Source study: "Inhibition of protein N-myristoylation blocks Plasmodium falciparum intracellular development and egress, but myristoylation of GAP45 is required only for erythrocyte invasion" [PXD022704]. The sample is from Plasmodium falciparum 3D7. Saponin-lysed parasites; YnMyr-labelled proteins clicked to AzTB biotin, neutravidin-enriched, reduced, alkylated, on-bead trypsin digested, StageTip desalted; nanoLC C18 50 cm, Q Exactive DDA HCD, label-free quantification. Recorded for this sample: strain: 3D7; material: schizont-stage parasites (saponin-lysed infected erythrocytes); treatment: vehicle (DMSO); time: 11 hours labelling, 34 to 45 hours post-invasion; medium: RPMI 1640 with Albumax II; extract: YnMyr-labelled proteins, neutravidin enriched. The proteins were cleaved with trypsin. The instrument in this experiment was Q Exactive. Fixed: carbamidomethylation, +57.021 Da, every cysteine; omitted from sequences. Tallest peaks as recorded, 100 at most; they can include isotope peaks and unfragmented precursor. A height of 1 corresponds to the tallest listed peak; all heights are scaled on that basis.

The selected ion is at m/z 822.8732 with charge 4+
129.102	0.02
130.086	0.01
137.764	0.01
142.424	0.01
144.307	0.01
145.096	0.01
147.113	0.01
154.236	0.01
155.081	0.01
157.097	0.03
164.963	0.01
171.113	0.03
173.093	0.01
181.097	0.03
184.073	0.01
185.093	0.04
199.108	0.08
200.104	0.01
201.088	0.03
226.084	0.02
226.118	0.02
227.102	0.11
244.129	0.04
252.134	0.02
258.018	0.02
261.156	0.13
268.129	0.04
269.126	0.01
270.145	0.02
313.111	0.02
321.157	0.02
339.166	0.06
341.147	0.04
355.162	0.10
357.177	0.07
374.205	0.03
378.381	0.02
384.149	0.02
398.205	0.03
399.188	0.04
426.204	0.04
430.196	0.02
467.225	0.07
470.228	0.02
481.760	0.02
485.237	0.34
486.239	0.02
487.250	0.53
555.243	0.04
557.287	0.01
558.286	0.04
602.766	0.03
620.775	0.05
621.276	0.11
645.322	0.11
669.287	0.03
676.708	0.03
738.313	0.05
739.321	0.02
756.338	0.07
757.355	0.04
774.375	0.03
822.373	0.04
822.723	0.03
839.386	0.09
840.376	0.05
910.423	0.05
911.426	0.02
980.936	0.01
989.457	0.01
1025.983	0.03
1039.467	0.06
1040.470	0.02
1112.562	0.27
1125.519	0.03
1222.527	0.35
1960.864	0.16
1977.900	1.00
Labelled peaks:
129.102 → y1-18
130.086 → y1-17
145.096 → internal TA-28
147.113 → y1
155.081 → internal TA-18
157.097 → a2
171.113 → internal PT-28
173.093 → internal TA
181.097 → internal PT-18
185.093 → b2
199.108 → internal PT
200.104 → internal AQ
201.088 → internal AE
226.118 → internal QP
227.102 → internal PE
244.129 → y4^2
252.134 → internal PTA-18
261.156 → y2
268.129 → b3-18
270.145 → internal PTA
339.166 → b4-18
341.147 → internal PEN
355.162 → internal QPE
357.177 → b4
398.205 → internal PTAQ
467.225 → b5-18
470.228 → y4-17
485.237 → b5
486.239 → b5 M+1
487.250 → y4
555.243 → internal PEQAE
558.286 → y5
645.322 → y6
669.287 → internal PEQAEN
839.386 → b8
910.423 → b9
911.426 → b9 M+1
980.936 → y18-17^2
989.457 → y18^2
1039.467 → b10
1040.470 → b10 M+1
1112.562 → y10
1125.519 → y21^2
1222.527 → b12-18
1960.864 → b19
1977.900 → y18
Proposed peptide: SPTAQPEQAENSAPTAEQTESPELQSAPENK plus a sodium ion in place of a proton (+21.982 Da), site not determined
Conf.: toss-up, 40%
Lower-ranked matches: anything else [toss-up, 60%]
Precursor neutral mass: 3287.464 Da